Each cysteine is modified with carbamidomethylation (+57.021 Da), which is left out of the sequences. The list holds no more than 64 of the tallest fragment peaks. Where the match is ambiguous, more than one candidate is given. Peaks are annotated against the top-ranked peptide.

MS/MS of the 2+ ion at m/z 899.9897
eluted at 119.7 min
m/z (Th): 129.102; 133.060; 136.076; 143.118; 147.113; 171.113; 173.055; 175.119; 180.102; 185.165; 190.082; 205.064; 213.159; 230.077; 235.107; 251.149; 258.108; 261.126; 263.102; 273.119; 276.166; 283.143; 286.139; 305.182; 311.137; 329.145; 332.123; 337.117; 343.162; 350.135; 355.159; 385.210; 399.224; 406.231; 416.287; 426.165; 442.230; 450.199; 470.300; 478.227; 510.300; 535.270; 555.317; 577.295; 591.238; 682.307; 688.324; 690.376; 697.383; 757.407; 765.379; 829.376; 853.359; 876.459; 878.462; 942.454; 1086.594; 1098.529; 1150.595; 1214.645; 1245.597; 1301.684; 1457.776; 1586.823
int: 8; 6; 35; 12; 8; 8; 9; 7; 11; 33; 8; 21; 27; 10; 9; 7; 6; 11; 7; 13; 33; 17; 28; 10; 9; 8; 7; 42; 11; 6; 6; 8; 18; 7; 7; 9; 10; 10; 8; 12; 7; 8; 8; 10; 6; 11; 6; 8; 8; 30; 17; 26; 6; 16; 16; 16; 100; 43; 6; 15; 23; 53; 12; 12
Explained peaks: y1 +R (175.119) | y2 +T (276.166) | y4 +SD (478.227) | y5 +V (577.295) | y6 +L (690.376) | y7 +W (876.459) | y9 +PI (1086.594) | y10 +Q (1214.645) | y11 +S (1301.684) | y13 +GV (1457.776) | y14 +E (1586.823) | b2 +IV (213.159) | b4 +EG (399.224) | a2 (185.165) | VEGV internal (385.210)
Candidate sequences: {"IVEGVSQPIWLVSDTR": 0.99}
Chemical formula: C81H131N21O25; Error: +1.3 ppm; Bonds covered: 12 of 15; Source protein: Phosphomevalonate kinase (Pmvk, Q9D1G2); Residues whose order the peaks leave open: I1-V2, P8-I9, S13-D14
Probable second peptide in the scan: AVDFQEAQSYADDNSLLFM[+15.9949]ETSAK (3+, m/z 899.41): y1 (147.113) | b2 (171.113) | b3 (286.139) | y3 (305.182) | y4 (406.231) | y5 (535.270) | y6 (682.307) | y7 (829.376) | y8 (942.454)

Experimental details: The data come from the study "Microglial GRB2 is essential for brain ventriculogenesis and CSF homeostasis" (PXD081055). The sample material stems from Mus musculus. The sample: material: whole brain; genotype: wild type (Grb2 fl/fl control). Cleavage enzyme: trypsin. Spectra were acquired by HCD fragmentation; the instrument was Q Exactive Plus.